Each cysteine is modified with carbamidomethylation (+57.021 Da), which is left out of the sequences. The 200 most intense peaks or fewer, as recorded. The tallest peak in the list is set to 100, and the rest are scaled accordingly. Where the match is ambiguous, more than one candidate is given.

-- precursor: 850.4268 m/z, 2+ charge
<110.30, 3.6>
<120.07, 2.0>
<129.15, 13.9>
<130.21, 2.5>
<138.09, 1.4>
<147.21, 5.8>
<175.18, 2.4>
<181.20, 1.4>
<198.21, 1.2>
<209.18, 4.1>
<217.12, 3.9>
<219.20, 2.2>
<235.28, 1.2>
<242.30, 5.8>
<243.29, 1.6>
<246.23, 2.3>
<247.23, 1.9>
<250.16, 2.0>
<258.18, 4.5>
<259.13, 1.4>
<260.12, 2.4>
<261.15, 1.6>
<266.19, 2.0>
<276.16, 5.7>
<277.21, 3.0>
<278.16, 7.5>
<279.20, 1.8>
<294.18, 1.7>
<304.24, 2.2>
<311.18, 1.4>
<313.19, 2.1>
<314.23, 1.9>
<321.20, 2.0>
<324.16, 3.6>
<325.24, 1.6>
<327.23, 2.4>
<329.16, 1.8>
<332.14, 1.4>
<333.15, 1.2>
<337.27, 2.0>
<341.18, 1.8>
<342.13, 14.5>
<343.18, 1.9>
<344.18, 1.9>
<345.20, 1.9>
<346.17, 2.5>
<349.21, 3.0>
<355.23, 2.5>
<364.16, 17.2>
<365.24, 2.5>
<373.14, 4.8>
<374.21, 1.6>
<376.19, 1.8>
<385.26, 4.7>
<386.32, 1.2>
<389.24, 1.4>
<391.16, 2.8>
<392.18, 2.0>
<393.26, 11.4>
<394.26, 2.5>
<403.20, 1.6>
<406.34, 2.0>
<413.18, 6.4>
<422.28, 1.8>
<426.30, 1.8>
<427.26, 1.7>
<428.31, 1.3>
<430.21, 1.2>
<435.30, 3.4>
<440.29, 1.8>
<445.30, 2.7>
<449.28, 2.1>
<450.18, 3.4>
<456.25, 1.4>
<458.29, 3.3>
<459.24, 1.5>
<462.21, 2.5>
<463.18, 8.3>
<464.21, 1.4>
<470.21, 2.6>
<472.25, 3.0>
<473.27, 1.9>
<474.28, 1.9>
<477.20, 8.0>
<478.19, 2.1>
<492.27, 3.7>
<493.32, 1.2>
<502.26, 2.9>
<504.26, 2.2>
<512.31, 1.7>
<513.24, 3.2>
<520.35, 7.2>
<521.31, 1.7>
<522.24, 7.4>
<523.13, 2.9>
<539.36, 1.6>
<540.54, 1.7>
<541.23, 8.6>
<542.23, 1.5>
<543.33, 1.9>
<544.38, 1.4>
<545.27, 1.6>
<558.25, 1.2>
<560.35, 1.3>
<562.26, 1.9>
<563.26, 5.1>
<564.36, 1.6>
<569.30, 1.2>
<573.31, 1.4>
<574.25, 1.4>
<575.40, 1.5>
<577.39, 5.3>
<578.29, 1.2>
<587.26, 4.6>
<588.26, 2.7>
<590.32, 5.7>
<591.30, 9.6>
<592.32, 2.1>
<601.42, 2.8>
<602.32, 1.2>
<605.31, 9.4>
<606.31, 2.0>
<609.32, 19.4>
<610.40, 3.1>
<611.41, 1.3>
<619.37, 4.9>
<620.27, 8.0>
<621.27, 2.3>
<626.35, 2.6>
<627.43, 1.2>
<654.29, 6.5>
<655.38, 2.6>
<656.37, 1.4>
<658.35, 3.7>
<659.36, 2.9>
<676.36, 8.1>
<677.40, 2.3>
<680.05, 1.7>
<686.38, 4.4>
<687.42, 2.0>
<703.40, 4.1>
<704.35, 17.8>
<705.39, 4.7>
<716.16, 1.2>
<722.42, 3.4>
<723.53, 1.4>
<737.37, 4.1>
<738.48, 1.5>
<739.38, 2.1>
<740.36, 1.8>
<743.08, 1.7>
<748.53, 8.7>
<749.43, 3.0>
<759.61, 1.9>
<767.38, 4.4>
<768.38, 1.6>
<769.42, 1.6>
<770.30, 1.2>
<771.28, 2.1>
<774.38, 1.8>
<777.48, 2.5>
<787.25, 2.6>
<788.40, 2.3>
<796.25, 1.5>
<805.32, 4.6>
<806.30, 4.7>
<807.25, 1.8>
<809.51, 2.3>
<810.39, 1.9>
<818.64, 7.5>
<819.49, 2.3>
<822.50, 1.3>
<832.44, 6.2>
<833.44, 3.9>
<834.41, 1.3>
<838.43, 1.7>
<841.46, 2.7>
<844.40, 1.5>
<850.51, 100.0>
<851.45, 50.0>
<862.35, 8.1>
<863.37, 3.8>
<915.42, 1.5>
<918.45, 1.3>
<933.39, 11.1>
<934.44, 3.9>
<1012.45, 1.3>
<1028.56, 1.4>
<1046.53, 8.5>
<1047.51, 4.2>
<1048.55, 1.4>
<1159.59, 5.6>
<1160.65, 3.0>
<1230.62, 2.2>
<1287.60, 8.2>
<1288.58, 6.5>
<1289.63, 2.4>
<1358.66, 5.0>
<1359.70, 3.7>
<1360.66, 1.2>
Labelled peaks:
b(3)	342.13
y(1)-H2O	129.15
y(10)	933.39
y(16) 2+ or y(7)	748.53
b(6)	541.23
y(11)	1046.53
y(14)	1287.60
y(9)	862.35
y(6)	620.27
y(14) M+1	1288.58
b(7)	654.29
b(4)	413.18
y(1)	147.21
y(2)	276.16
y(12)	1159.59
y(5)	563.26
y(15)	1358.66
y(3)-H2O	373.14
y(8)	805.32
y(2)-H2O	258.18
b(8)	767.38
y(11) M+1	1047.51
y(9) M+1	863.37
y(15) M+1	1359.70
b(3)-H2O	324.16
a(6)	513.24
y(12) M+1	1160.65
y(3)	391.16
p-H2O 2+	841.46
b(7) M+1	655.38
b(5)	470.21
y(4)	462.21
y(6) M+1	621.27
y(13)	1230.62
a(8)	739.38
a(1)	120.07
b(9)	838.43
y(15) 2+	680.05
y(5)-H2O	545.27
y(5) M+1	564.36
y(3)-H2O M+1	374.21
b(8) M+1	768.38
b(6) M+1	542.23
y(9)-H2O	844.40
y(10)-H2O	915.42
y(11)-H2O	1028.56
First choice: M[+15.9949]GHAGAIIAGGKGTADEK
Match probability: 0.99
Modified residues: oxidation on M1
Monoisotopic mass: 1698.8359 Da
Cleavages seen: 14 of 17
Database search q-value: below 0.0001
Organism: Escherichia coli
Neutral mass: 1698.839 Da
Stretches of unproven order: M1-H3, G11-K12

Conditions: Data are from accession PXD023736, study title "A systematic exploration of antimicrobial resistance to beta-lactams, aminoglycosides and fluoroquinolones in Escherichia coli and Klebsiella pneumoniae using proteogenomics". This one is from Escherichia coli. Conditions of this sample: material: cell pellet; medium: Mueller-Hinton II broth; time: overnight culture. Digestion enzyme: trypsin. Precursors were fragmented using HCD; instrument: Orbitrap Fusion Lumos. MS2 resolution: low (0.5 m/z tolerance).